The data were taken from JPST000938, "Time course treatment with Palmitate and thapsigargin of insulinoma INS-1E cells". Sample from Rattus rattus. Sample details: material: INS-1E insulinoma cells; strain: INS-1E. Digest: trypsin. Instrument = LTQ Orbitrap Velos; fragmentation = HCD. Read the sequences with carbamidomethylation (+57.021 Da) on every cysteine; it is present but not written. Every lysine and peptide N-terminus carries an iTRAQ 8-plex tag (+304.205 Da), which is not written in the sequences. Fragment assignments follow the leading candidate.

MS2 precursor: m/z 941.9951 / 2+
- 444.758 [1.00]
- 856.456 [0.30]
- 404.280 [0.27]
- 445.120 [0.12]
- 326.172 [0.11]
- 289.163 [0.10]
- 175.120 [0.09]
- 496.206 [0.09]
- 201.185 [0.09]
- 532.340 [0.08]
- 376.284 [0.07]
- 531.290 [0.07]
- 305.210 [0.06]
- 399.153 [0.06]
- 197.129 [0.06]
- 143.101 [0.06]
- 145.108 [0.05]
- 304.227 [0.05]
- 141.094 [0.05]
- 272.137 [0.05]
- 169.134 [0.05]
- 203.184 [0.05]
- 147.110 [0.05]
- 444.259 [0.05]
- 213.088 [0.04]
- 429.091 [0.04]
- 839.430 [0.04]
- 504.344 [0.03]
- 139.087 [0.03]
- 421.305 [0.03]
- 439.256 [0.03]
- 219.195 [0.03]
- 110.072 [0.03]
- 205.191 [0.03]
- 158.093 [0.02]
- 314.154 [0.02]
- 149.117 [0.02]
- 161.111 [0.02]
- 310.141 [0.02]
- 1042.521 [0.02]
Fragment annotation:
- 175.120: y1 +R
- 289.163: y2 +N
- 531.290: y4 +IE
- 856.456: y7 +PVE
- 1042.521: y9 +AD
- 404.280: b1 +V
- 532.340: b2 +Q
- 158.093: y1-NH3
- 272.137: y2-NH3
- 839.430: y7-NH3
- 376.284: a1
- 504.344: a2
- 310.141: int. PPD
- 326.172: int. PVE
- 399.153: int. PDAD
- 439.256: int. PVEI
- 496.206: int. PPDAD
- 305.210: tag ion
Plausible peptides:
* VQPPDADPVEIENR - 99%
Mods: only the fixed ones
Elemental formula: C74[13C]7H131N22[15N]O28
Explained intensity: 44%
Bonds covered: 7 of 13
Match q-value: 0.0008
Observed mass: 1881.976 Da
Order taken from the database: P3-D5, A6-D7, P8-E10, I11-E12